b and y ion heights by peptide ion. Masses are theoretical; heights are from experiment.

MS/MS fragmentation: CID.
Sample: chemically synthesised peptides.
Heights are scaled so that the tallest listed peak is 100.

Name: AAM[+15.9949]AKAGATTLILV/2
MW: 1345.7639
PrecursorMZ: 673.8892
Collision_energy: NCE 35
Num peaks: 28
231.170 5 y2
290.117 2 b3
344.254 3 y3
344.676 1 b8 2+
361.154 3 b4
457.338 2 y4
489.249 9 b5
493.816 12 y10 2+
502.266 18 b11 2+
529.334 2 y11 2+
558.386 5 y5
558.808 93 b12 2+
560.286 8 b6
602.852 8 y12 2+
615.350 100 b13 2+
617.308 9 b7
638.371 17 y13 2+
659.434 9 y6
688.345 5 b8
730.471 1 y7
787.492 2 y8
789.392 4 b9
858.529 4 y9
890.440 2 b10
986.624 2 y10
1003.524 13 b11
1057.662 1 y11
1116.608 24 b12

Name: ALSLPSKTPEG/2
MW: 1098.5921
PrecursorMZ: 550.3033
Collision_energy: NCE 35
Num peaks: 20
185.128 4 b2
272.160 8 b3
302.135 11 y3
349.216 2 b7 2+
358.185 11 y7 2+
385.245 13 b4
403.182 2 y4
414.727 3 y8 2+
448.266 2 b9 2+
458.243 5 y9 2+
482.297 2 b5
512.787 24 b10 2+
514.785 3 y10 2+
531.277 3 y5
618.309 3 y6
697.424 4 b7
715.362 100 y7
798.472 16 b8
828.446 3 y8
915.478 9 y9

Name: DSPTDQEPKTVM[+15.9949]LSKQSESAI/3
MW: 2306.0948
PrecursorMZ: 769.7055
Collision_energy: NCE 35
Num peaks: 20
599.783 6 b11 2+
634.304 3 y6
644.252 6 b6
673.301 6 b12 2+
729.843 10 b13 2+
773.295 6 b7
832.432 16 y15 2+
837.406 6 b15 2+
849.431 6 y8
896.461 23 y16 2+
901.435 10 b16 2+
944.951 6 b17 2+
953.975 16 y17 2+
962.515 10 y9
1004.499 10 y18 2+
1009.473 52 b18 2+
1053.025 65 y19 2+
1088.507 100 b20 2+
1109.551 10 y10
1198.559 3 b11

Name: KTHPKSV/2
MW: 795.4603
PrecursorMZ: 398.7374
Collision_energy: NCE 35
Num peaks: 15
118.086 2 y1
205.118 32 y2
230.150 15 b2
284.166 6 y5 2+
296.682 18 b5 2+
333.213 8 y3
334.690 13 y6 2+
340.198 28 b6 2+
367.209 67 b3
430.266 100 y4
464.262 3 b4
567.325 33 y5
592.357 49 b5
668.373 44 y6
679.389 3 b6

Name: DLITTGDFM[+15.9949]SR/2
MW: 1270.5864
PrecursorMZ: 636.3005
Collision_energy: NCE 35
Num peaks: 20
229.118 22 b2
262.151 5 y2
342.202 26 b3
409.186 7 y3
415.179 3 y7 2+
443.250 23 b4
465.703 7 y8 2+
522.245 53 y9 2+
544.298 10 b5
556.255 11 y4
601.319 6 b6
671.282 13 y5
716.346 5 b7
728.303 64 y6
829.351 42 y7
863.415 5 b8
930.399 100 y8
1010.450 4 b9
1043.483 8 y9
1097.482 2 b10

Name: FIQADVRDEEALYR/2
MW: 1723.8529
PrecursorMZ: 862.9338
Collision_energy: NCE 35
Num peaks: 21
338.182 2 y2
389.218 2 b3
451.266 2 y3
522.303 28 y4
526.262 2 y8 2+
575.796 100 y9 2+
633.310 6 y10 2+
651.346 18 y5
668.828 2 y11 2+
674.351 2 b6
732.857 2 y12 2+
780.389 37 y6
830.452 7 b7
895.416 17 y7
945.479 31 b8
1074.521 12 b9
1150.585 4 y9
1203.564 22 b10
1274.601 8 b11
1387.685 10 b12
1550.749 9 b13

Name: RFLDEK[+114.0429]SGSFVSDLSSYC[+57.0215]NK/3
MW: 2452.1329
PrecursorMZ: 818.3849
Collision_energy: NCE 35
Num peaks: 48
261.156 4 y2
304.177 5 b2
379.661 1 y6 2+
417.261 12 b3
421.186 17 y3
452.238 2 b6 2+
493.716 3 y8 2+
495.754 2 b7 2+
524.265 2 b8 2+
532.288 28 b4
537.232 3 y9 2+
567.781 9 b9 2+
584.250 21 y4
586.766 10 y10 2+
641.315 28 b10 2+
660.300 4 y11 2+
661.330 30 b5
671.282 41 y5
690.849 95 b11 2+
703.816 4 y12 2+
734.365 23 b12 2+
758.314 90 y6
775.843 14 y14 2+
791.878 45 b13 2+
848.420 66 b14 2+
871.398 33 y7
891.936 39 b15 2+
896.912 7 y15 2+
903.468 14 b6
935.453 17 b16 2+
961.433 9 y16 2+
986.425 31 y8
990.500 12 b7
1016.984 18 b17 2+
1018.947 4 y17 2+
1047.522 7 b8
1073.457 100 y9
1075.489 15 y18 2+
1097.000 5 b18 2+
1134.554 6 b9
1154.021 22 b19 2+
1172.525 33 y10
1281.622 4 b10
1319.594 12 y11
1380.691 3 b11
1406.626 3 y12
1463.647 3 y13
1550.679 1 y14